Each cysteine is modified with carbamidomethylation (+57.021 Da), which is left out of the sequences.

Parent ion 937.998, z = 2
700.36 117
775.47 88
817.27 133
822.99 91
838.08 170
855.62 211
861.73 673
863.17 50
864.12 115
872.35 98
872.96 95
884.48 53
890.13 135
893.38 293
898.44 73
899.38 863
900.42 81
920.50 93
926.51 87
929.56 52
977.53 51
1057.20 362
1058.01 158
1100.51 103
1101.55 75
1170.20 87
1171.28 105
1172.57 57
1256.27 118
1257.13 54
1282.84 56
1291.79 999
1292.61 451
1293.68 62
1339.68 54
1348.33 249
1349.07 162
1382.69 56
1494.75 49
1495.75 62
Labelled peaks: 775.47 -> y7; 977.53 -> y9 +SD; 817.27 -> y15²⁺; 898.44 -> b8; 1100.51 -> b10 +SD; 1171.28 -> b11 +A; 1494.75 -> b14 +PIL; 855.62 -> b16²⁺ +SK; 872.35 -> y8-H2O or y16-H2O²⁺; 1101.55 -> b10 isotope
Leading candidate: LELRDGVDSDAPILSKF [probable]
Mods: none; Formula: C83H135N21O28; Monoisotopic mass: 1873.9785 Da; Share of listed intensity explained: 14%; Protein: Cubilin (CUBN, O60494); Residues: 2280-2296; Protein's organism: Homo sapiens; Neutral mass: 1873.981 Da

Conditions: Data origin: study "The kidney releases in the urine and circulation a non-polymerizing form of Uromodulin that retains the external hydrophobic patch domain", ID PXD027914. The specimen is from Homo sapiens. Recorded for this sample: method: Orbitrap Fusion Lumos, chymotrypsin digest, CID. Proteins were subjected to digestion with chymotrypsin. The method of fragmentation was CID. MS2 resolution: low (0.5 m/z tolerance).